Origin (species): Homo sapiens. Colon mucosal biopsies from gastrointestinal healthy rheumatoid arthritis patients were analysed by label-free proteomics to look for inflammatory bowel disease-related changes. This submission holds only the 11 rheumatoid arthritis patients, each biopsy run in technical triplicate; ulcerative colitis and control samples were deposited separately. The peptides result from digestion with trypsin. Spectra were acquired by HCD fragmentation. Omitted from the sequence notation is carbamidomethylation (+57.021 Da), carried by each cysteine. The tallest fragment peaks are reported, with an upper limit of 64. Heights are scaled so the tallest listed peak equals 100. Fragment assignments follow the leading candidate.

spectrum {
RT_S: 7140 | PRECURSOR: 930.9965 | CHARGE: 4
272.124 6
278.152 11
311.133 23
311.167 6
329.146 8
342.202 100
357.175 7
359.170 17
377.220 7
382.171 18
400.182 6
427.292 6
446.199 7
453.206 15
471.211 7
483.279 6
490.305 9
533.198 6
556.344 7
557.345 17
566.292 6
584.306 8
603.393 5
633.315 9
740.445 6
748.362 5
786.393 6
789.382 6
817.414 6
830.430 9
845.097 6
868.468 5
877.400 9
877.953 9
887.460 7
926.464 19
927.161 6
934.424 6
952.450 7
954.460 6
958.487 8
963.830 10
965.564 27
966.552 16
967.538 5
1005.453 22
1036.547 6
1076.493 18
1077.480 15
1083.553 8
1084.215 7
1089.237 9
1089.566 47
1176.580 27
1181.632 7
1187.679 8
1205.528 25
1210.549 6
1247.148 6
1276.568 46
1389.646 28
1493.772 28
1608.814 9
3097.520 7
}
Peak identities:
mz,ion
278.152,y2
342.202,b3
359.170,internal-PFN
377.220,y3
400.182,internal-PNTS
446.199,internal-PFNS
483.279,y8^2
490.305,y4
603.393,y5
740.445,y6
868.468,y15^2
965.564,y8
1089.237,y28^3
1089.566,y28^3 13C
1181.632,y10
1493.772,y13
Proposed peptide: IVEIPFNSTNKYQLSIHKNPNTSEPQHLLVMK selected as M+1
How sure: 0.85
Calculated monoisotopic mass: 3718.9505 Da | Matched intensity: 36% | Bond coverage: 11 of 31